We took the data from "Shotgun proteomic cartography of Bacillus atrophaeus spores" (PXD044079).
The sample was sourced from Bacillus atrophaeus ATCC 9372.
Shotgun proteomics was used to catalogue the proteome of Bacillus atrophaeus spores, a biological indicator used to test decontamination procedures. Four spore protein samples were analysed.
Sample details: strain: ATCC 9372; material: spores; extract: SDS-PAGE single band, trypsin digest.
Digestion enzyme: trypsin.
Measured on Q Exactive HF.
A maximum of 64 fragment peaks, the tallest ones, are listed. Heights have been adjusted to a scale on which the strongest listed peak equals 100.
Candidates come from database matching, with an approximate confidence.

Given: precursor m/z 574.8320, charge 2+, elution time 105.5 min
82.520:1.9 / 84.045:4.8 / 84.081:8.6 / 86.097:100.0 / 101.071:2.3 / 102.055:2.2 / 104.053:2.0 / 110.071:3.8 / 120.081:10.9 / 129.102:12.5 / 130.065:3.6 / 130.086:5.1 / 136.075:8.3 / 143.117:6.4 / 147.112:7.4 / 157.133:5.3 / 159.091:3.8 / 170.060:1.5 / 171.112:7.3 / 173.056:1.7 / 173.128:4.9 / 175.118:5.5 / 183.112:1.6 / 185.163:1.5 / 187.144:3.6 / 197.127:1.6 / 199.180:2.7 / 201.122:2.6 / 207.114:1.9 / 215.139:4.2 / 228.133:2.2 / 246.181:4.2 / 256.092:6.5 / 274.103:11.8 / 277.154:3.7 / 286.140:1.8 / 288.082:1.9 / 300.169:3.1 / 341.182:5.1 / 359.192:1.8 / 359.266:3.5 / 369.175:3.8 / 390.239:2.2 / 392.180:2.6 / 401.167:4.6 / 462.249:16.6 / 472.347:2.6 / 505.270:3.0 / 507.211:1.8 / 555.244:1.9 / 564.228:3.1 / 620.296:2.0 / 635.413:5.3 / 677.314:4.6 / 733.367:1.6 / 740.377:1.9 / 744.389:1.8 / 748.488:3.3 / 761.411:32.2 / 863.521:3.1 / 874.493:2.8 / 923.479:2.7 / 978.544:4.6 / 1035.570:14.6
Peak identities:
147.112  y1
246.181  y2
359.266  y3
472.347  y4
635.413  y5
748.488  y6
863.521  y7
978.544  y8
1035.570  y9
171.112  b2
286.140  b3
401.167  b4
677.314  b6
129.102  y1-H2O
130.086  y1-NH3
143.117  a2
277.154  internal LY
288.082  internal GDD
390.239  internal LYL
392.180  internal DLY
507.211  internal DDLY
84.081  imm K-NH3
86.097  imm L/I
136.075  imm Y
ID: IGDDLYLIVK
Estimated confidence: confident, 99%
Close rivals: none close
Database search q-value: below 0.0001
Taxon: Bacillus atrophaeus
Neutral mass: 1147.649 Da
Stretches of unproven order: none
Probable second peptide in the scan: GDTIWLGVMR (2+), giving b2 173.056, y1 175.118, b3 274.103, y4 462.249, y6 761.411, y7 874.493